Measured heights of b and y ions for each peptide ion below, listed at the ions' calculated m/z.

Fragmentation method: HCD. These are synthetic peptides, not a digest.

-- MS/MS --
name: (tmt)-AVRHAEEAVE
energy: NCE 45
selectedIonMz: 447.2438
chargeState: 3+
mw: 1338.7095
 mass/charge    rel. int.          ion
     148.060          999           y1
     247.129           50           y2
     278.692          100         b3++
     301.207          150           b1
     347.222          150         b4++
     382.740          150         b5++
     400.276          110           b2
     447.261          689         b6++
     511.783          719         b7++
     547.301           60         b8++
     556.377          120           b3
     893.515           70           b6
    1022.558           40           b7

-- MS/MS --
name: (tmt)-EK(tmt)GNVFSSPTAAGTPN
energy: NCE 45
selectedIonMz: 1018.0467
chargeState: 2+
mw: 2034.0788
 mass/charge    rel. int.          ion
     133.061          140           y1
     230.114          999           y2
     331.161           40           y3
     359.213          130           b1
     654.372          150         b8++
     702.898           10         b9++
     716.471           80           b2
     753.422           30        b10++
     773.492           60           b3
     887.535          390           b4
     986.604          120           b5
    1133.672           90           b6
    1220.704           40           b7

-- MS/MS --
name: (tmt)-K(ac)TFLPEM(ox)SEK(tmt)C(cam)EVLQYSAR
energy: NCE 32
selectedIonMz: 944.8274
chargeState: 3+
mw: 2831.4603
 mass/charge    rel. int.          ion
     175.119          529           y1
     246.156          100           y2
     333.188          200           y3
     400.276          999           b1
     496.251          160           y4
     501.323          380           b2
     624.310          160           y5
     648.392          549           b3
     737.394          150           y6
     741.900          300        y10++
     761.476          939           b4
     806.422          160        y11++
     836.462          190           y7
     849.938          140        y12++
     934.489           50        b11++
     965.505           90           y8
     987.571          160           b6
    1036.503          140        y15++
    1125.536           90           y9
    1134.607           70           b7
    1482.794           40          y10

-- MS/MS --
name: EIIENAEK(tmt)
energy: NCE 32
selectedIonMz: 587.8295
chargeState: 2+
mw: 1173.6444
 mass/charge    rel. int.          ion
     243.134          999           b2
     356.218          160           b3
     376.276          799           y1
     505.318          939           y2
     576.355          579           y3
     690.398          859           y4
     819.441          869           y5
     932.525          300           y6

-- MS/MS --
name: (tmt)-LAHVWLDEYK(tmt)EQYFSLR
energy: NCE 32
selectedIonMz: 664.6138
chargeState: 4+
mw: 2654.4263
 mass/charge    rel. int.          ion
     175.119          140           y1
     276.179          639         b3++
     288.203           20           y2
     325.713          170         b4++
     343.254          150           b1
     375.235           40           y3
     414.291          679           b2
     418.753          140         b5++
     475.295           90         b6++
     522.303           60           y4
     532.808           70         b7++
     551.350          999           b3
     597.329           60         b8++
     615.010           10       b11+++
     650.419          360           b4
     657.696           10       b12+++
     685.367           90           y5
     731.898          180         y9++
     796.420          370        y10++
     813.425          100           y6
     836.498           20           b5
     853.933          619        y11++
     910.475          679        y12++
     942.468           90           y7
    1003.515          539        y13++
    1053.049           40        y14++
    1706.859           10          y11